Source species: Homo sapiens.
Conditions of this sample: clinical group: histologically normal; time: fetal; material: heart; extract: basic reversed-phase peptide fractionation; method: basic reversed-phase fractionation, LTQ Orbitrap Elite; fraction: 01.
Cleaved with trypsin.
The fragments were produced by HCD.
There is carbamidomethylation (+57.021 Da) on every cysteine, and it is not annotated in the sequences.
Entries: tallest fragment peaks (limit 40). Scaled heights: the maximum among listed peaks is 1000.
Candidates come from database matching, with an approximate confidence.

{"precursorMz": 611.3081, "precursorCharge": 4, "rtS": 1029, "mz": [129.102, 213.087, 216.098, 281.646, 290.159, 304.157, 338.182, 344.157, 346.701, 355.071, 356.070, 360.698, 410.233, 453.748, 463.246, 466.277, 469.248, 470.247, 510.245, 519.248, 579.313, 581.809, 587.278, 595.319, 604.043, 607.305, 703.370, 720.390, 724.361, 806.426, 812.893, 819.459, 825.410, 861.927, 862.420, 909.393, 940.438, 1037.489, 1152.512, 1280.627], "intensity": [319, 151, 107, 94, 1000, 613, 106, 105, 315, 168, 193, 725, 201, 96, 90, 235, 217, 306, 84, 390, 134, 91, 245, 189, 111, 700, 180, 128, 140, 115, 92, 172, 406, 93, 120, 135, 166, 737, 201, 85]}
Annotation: {"y1-H2O": 129.102, "int. DP": 213.087, "int. SQ": 216.098, "b5²⁺": 304.157, "int. SQQ": 344.157, "b6²⁺": 360.698, "b7²⁺": 410.233, "b8²⁺": 453.748, "y3": 466.277, "b12³⁺": 469.248, "b4": 470.247, "y8-H2O²⁺": 510.245, "y8²⁺": 519.248, "a5": 579.313, "b10²⁺": 581.809, "y4": 595.319, "b5": 607.305, "b12²⁺": 703.370, "b6": 720.390, "y5": 724.361, "b7": 819.459, "y6": 825.410, "y14²⁺": 861.927, "y7": 940.438, "y8": 1037.489, "y9": 1152.512}
Putative peptide: ARNQHLVSQQKDPDTEEYRK (0.99)
PTMs: none | Explained intensity: 71% | Cleavages seen: 13 of 19 | Protein's organism: Homo sapiens | Observed mass: 2441.203 Da | Order not shown by the fragments: A1-Q4, Y18-K20